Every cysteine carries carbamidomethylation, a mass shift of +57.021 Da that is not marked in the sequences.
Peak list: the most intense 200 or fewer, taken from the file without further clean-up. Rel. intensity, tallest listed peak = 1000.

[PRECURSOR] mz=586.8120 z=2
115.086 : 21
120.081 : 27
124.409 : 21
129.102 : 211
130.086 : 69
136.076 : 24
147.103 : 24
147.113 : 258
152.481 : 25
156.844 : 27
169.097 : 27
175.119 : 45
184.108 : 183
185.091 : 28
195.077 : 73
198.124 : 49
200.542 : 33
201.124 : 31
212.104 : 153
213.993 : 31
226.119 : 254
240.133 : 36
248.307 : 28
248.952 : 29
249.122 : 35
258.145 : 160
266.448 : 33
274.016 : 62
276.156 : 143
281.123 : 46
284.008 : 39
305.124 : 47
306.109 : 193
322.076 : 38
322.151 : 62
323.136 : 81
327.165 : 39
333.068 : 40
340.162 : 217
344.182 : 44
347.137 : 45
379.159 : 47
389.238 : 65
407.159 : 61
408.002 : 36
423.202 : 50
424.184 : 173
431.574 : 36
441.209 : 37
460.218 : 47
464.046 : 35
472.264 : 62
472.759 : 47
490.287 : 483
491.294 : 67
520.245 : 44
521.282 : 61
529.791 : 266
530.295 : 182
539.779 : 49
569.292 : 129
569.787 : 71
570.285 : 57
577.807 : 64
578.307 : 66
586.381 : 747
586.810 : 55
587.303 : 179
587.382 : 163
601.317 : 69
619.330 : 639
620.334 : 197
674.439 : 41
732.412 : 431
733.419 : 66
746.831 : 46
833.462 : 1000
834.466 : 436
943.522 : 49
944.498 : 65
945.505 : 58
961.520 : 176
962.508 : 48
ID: NPQTLETLEK
Conf.: confident
Modifications: none
Molecular formula: C50H85N13O19
Error: +0.8 ppm
Share of listed intensity explained: 70%
Bonds covered: 9 of 9
Source protein: Beta,beta-carotene 15,15'-dioxygenase (BCO1, Q9HAY6)
Position in protein: 148-157
Organism: Homo sapiens
Measured neutral mass: 1171.609 Da
Fragment matches: y1 = 147.113, y2 = 276.156, y3 = 389.238, y4 = 490.287, y5 = 619.330, y6 = 732.412, y7 = 833.462, y8 = 961.520, y9++ = 529.791, b2 = 212.104, b3 = 340.162, b4 = 441.209, y1-H2O = 129.102, y1-NH3 = 130.086, y2-H2O = 258.145, y5-H2O = 601.317, y8-NH3 = 944.498, y9-NH3++ = 521.282, b2-NH3 = 195.077, b3-H2O = 322.151, b3-NH3 = 323.136, b4-H2O = 423.202, b4-NH3 = 424.184, a2 = 184.108, parent-H2O++ = 577.807, parent++ = 586.810, internal-PQ-CO = 198.124, internal-PQ = 226.119, internal-PQT = 327.165, internal-TLE = 344.182, internal-PQTLE = 569.292, y4 iso1 = 491.294, y9++ iso1 = 530.295, parent-H2O++ iso1 = 578.307, y5 iso1 = 620.334, y6 iso1 = 733.419, y7 iso1 = 834.466, y8-NH3 iso1 = 945.505

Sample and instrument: Source organism: Homo sapiens. Fragmentation = HCD.